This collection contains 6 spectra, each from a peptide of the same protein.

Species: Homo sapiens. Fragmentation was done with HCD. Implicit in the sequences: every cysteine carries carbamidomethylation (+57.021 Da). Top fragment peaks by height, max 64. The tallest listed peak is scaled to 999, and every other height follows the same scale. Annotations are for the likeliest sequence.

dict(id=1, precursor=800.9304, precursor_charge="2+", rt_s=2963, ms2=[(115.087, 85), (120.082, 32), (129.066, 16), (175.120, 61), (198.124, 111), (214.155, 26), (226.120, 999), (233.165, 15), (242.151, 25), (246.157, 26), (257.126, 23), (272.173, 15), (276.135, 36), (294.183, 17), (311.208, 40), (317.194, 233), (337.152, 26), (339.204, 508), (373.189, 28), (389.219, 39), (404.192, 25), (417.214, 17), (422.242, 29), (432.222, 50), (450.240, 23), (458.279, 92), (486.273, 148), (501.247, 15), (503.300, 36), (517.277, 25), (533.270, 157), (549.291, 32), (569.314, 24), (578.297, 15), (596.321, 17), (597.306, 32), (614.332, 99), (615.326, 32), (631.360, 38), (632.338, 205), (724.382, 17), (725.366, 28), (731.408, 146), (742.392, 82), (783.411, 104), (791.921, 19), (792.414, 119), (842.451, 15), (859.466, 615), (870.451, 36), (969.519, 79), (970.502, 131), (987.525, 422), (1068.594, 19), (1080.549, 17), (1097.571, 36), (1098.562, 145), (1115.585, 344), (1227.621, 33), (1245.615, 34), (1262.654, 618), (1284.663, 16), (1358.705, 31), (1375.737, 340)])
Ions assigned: 175.120 y1, 246.157 y2, 317.194 y3, 432.222 y4, 533.270 y5, 632.338 y6, 731.408 y7, 859.466 y9, 987.525 y10, 1115.585 y11, 1262.654 y12, 1375.737 y13, 226.120 b2, 339.204 b3, 486.273 b4, 614.332 b5, 742.392 b6, 870.451 b8, 969.519 b9, 1068.594 b10, 1284.663 b12, 970.502 y10-NH3, 1097.571 y11-H2O, 1098.562 y11-NH3, 549.291 y11-H2O++, 1358.705 y13-NH3, 596.321 b5-H2O, 597.306 b5-NH3, 724.382 b6-H2O, 725.366 b6-NH3, 198.124 a2, 311.208 a3, 458.279 a4, 842.451 a8, 791.921 p-H2O++, 792.414 p-NH3++, 129.066 int(GA), 214.155 int(QI-CO), 242.151 int(QI), 257.126 int(QQ), 276.135 int(FQ), 389.219 int(QIF), 404.192 int(FQQ), 517.277 int(QIFQ), 120.082 immonium F
Likeliest peptide: PQIFQQGAVVTDAAR
Conf.: very high, 99%
Other possibilities: none found

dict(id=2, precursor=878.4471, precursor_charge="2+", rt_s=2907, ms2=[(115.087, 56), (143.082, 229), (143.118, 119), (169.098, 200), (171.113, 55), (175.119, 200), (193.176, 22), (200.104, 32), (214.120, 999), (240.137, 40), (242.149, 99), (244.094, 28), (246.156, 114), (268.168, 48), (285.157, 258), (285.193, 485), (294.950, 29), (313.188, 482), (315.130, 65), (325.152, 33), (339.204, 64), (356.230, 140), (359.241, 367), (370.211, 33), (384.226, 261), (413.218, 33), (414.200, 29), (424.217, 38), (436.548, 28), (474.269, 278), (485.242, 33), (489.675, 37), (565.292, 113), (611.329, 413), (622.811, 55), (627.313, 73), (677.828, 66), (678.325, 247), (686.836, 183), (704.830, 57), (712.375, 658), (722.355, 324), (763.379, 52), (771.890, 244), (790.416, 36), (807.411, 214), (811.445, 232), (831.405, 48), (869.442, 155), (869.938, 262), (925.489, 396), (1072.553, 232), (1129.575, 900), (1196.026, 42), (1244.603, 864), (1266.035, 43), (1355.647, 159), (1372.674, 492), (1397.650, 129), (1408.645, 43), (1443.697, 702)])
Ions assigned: 175.119 y1, 246.156 y2, 359.241 y3, 474.269 y4, 611.329 y5, 712.375 y6, 811.445 y7, 925.489 y8, 1072.553 y9, 1129.575 y10, 565.292 y10++, 1244.603 y11, 622.811 y11++, 1372.674 y12, 686.836 y12++, 1443.697 y13, 722.355 y13++, 771.890 y14++, 807.411 y15++, 143.082 b2, 214.120 b3, 313.188 b4, 384.226 b5, 627.313 b7, 831.405 b9, 1397.650 b14, 1355.647 y12-NH3, 677.828 y12-H2O++, 678.325 y12-NH3++, 763.379 y14-NH3++, 115.087 a2, 285.193 a4, 356.230 a5, 869.442 p-H2O++, 869.938 p-NH3++, 143.118 int(AV-CO), 171.113 int(AV), 200.104 int(AQ), 242.149 int(AAV), 244.094 int(QD), 315.130 int(AQD), 370.211 int(AVAQ), 414.200 int(VAQD)
Likeliest peptide: AAAVAQDGFNVTHDLAR
Conf.: very high, 99%
Other possibilities: none found

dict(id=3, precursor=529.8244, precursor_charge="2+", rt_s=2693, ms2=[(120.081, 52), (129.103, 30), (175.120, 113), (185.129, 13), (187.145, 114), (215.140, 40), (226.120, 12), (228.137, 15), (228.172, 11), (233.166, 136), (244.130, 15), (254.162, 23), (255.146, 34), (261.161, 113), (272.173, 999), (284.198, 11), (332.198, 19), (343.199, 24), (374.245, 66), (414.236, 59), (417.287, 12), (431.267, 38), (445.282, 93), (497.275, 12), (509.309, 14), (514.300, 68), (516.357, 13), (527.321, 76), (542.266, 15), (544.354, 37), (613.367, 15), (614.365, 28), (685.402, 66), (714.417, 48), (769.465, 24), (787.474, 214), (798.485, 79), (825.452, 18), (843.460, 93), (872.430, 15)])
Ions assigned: 175.120 y1, 272.173 y2, 614.365 y5, 685.402 y6, 798.485 y7, 261.161 b2, 374.245 b3, 445.282 b4, 544.354 b5, 787.474 b7, 254.162 y2-H2O, 255.146 y2-NH3, 769.465 b7-H2O, 233.166 a2, 417.287 a4, 516.357 a5, 185.129 int(IA), 228.172 int(VK), 244.130 int(KD), 284.198 int(IAV), 343.199 int(VKD), 414.236 int(AVKD), 120.081 immonium F
Likeliest peptide: FIIAVKDPR
Conf.: very high, 99%
Other possibilities: none found

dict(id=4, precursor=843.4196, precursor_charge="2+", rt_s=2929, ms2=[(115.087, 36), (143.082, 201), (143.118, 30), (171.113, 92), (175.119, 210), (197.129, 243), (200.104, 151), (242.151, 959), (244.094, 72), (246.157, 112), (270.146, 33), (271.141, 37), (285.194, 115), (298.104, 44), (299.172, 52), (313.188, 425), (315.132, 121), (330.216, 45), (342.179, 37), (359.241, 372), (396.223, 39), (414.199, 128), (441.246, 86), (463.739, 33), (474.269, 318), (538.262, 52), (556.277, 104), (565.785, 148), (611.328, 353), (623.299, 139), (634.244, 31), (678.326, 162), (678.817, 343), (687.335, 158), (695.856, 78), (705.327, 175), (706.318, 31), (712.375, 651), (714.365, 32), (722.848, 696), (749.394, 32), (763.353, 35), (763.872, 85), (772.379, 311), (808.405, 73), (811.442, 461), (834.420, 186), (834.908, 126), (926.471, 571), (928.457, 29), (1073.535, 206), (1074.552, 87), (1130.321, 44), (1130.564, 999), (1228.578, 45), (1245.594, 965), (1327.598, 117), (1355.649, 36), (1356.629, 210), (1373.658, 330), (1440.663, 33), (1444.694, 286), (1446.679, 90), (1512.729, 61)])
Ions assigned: 175.119 y1, 246.157 y2, 359.241 y3, 474.269 y4, 611.328 y5, 712.375 y6, 811.442 y7, 926.471 y8, 463.739 y8++, 1073.535 y9, 1130.564 y10, 565.785 y10++, 1245.594 y11, 623.299 y11++, 1373.658 y12, 687.335 y12++, 1444.694 y13, 722.848 y13++, 772.379 y14++, 143.082 b2, 242.151 b3, 313.188 b4, 441.246 b5, 556.277 b6, 1327.598 b13, 1355.649 y12-H2O, 1356.629 y12-NH3, 678.326 y12-H2O++, 678.817 y12-NH3++, 763.872 y14-NH3++, 538.262 b6-H2O, 115.087 a2, 285.194 a4, 834.420 p-H2O++, 834.908 p-NH3++, 143.118 int(AV-CO), 171.113 int(AV), 200.104 int(AQ), 244.094 int(QD), 299.172 int(VAQ), 315.132 int(AQD), 414.199 int(VAQD)
Likeliest peptide: AAVAQDGFN[Deamidated]VTHDLAR
Conf.: very high, 99%
Other possibilities: none found

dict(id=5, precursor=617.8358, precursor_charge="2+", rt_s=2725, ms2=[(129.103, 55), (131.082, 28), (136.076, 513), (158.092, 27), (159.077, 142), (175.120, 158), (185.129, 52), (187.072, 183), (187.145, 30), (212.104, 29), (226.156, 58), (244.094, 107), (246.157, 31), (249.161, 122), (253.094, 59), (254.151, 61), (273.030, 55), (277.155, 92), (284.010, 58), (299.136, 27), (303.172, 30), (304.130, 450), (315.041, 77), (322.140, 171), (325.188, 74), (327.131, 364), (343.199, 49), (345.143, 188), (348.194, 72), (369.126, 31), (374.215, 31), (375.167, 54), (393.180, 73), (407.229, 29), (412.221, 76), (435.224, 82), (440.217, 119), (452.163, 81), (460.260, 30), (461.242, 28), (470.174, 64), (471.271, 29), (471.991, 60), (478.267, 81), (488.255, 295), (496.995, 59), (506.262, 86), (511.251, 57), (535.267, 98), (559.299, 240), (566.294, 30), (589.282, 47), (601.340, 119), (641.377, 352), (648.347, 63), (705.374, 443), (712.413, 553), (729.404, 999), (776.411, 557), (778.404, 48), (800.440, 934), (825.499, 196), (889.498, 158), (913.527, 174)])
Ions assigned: 175.120 y1, 246.157 y2, 374.215 y4, 488.255 y5, 559.299 y6, 729.404 y8, 800.440 y9, 913.527 y10, 159.077 b2, 322.140 b3, 435.224 b4, 506.262 b5, 158.092 y1-NH3, 304.130 b3-H2O, 601.340 b6-H2O, 131.082 a2, 407.229 a4, 478.267 a5, 185.129 int(LA), 249.161 int(YL-CO), 277.155 int(YL), 348.194 int(YLA), 136.076 immonium Y
Likeliest peptide: GTYLALGANGAAR
Conf.: very high, 99%
Other possibilities: none found

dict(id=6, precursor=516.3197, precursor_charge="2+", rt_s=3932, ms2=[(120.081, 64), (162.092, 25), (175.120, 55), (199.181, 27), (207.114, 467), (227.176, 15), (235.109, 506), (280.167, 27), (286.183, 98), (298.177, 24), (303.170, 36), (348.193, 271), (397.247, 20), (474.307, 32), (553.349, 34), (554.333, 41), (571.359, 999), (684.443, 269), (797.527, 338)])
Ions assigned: 175.120 y1, 474.307 y4, 571.359 y5, 286.183 y5++, 684.443 y6, 797.527 y7, 235.109 b2, 348.193 b3, 553.349 y5-H2O, 554.333 y5-NH3, 207.114 a2, 199.181 int(LL-CO), 227.176 int(LL), 280.167 int(PTV-H2O), 298.177 int(PTV), 397.247 int(PTVV), 120.081 immonium F
Likeliest peptide: SFLLPTVVR
Conf.: very high, 99%
Other possibilities: none found

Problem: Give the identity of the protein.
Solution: Glutathione hydrolase 7 (GGT7, Q9UJ14).

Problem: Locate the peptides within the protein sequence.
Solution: PQIFQQGAVVTDAAR (134-148), AAAVAQDGFNVTHDLAR (258-274), AAVAQDGFNVTHDLAR (259-274), SFLLPTVVR (541-549), GTYLALGANGAAR (556-568), FIIAVKDPR (644-652).

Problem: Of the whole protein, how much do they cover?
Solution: The coverage comes to 63 of 662 residues, or 10%.